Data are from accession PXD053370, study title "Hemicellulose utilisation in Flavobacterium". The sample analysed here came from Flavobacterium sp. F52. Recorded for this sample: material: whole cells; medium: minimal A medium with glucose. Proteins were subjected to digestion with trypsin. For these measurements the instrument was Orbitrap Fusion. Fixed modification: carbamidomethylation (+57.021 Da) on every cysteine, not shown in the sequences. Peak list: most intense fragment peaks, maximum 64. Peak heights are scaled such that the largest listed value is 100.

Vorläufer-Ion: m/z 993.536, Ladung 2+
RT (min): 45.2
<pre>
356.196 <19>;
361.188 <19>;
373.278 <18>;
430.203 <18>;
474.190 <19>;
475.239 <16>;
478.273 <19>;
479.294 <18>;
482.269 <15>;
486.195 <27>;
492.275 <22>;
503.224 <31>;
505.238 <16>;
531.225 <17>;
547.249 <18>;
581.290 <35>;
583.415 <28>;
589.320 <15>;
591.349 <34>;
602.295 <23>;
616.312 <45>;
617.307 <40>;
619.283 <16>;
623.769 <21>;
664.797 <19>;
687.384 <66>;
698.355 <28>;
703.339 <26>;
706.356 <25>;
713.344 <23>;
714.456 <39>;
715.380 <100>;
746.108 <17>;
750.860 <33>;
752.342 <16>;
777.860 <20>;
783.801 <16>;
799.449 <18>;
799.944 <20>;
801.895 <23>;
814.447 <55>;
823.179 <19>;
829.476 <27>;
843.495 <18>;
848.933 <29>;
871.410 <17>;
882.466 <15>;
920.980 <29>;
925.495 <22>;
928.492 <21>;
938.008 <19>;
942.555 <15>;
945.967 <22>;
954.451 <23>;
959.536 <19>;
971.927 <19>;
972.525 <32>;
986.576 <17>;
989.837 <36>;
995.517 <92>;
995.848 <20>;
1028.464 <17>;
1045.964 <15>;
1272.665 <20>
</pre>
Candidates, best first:
  LSGMNLVVNDLDMPLIIK selected as M+1: 0.55
  LSGMNLVVN(deam)DLDMPLIIK: 0.30
Either deamidation, or the instrument picked a heavier isotope.
Source protein: starch synthase (glgA_2, A0A1G5CD06) | Residues: 63-80 | Neutral mass: 1985.057 Da (M+1 peak)
Peak assignments under the best match:
m/z 373.278: y3
m/z 583.415: y5
m/z 714.456: y6
m/z 829.476: y7
m/z 942.555: y8
m/z 503.224: b5
m/z 616.312: b6
m/z 715.380: b7
m/z 814.447: b8
m/z 928.492: b9
m/z 486.195: b5-NH3
m/z 698.355: b7-NH3
m/z 687.384: a7